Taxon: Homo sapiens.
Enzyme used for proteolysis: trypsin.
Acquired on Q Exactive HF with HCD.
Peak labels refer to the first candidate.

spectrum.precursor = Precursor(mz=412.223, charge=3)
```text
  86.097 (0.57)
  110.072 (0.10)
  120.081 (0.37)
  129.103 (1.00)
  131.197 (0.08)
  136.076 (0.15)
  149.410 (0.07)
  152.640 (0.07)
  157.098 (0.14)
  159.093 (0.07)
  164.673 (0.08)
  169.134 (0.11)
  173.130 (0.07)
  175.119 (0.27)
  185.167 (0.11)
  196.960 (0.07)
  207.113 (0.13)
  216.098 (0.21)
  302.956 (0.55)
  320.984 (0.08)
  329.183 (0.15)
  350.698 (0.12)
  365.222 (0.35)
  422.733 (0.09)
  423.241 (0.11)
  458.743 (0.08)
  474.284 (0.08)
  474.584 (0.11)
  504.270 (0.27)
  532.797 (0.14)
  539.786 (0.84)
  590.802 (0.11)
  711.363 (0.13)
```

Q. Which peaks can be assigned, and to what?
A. 175.12 = y1, 365.22 = y6++, 422.73 = y7++, 504.27 = y8++, 539.79 = y9++, 157.10 = b2, 129.10 = a2, 86.10 = imm L/I, 136.08 = imm Y

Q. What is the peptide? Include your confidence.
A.
#1 GVAYDLGRVER (confidence 0.99)

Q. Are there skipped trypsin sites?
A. 1 altogether: after R8.